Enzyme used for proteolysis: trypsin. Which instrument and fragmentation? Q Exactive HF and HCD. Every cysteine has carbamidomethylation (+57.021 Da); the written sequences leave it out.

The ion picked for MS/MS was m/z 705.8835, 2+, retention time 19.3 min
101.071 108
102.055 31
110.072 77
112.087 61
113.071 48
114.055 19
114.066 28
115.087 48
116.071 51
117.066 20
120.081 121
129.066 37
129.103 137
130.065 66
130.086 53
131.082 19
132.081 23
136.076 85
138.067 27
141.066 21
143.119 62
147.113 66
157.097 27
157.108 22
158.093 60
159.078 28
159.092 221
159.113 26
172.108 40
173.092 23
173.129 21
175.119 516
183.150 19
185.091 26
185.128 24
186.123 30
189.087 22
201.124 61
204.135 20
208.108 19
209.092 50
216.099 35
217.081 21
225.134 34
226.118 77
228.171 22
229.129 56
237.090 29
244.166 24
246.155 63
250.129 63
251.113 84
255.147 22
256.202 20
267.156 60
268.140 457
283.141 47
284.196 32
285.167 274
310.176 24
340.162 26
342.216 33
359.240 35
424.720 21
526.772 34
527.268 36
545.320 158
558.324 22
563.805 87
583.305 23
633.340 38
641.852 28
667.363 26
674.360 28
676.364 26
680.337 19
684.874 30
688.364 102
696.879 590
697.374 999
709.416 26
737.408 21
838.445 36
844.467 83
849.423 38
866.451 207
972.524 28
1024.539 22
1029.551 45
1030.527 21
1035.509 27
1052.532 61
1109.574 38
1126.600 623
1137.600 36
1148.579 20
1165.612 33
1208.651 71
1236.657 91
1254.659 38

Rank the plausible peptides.
QRPGQGLEWIAR, very high

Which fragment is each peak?
* 101.071 = a1+
* 102.055 = Imm-E
* 112.087 = Imm-R-NH3
* 157.108 = y1-H2O+
* 158.093 = y1-NH3+
* 159.092 = Imm-W
* 175.119 = y1+
* 185.128 = int. IA
* 229.129 = y2-NH3+
* 246.155 = y2+
* 267.156 = b2-H2O+
* 268.140 = b2-NH3+
* 283.141 = int. PGQ
* 285.167 = b2+
* 340.162 = int. PGQG
* 342.216 = y3-NH3+
* 359.240 = y3+
* 424.720 = b8-H2O++
* 526.772 = b9++
* 545.320 = y4+
* 563.805 = y10++
* 583.305 = b10++
* 633.340 = y11-NH3++
* 641.852 = y11++
* 674.360 = y5+
* 696.879 = p-H2O++
* 697.374 = p-NH3++
* 709.416 = a7+
* 737.408 = b7+
* 844.467 = y7+
* 849.423 = b8-NH3+
* 866.451 = b8+
* 972.524 = y8+
* 1024.539 = a9+
* 1029.551 = y9+
* 1035.509 = b9-NH3+
* 1052.532 = b9+
* 1109.574 = y10-NH3+
* 1126.600 = y10+
* 1148.579 = b10-NH3+
* 1165.612 = b10+
* 1208.651 = a11+
* 1236.657 = b11+

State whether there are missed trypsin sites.
No site was missed.

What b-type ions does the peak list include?
b2, b7, b8, b9, b10 and b11.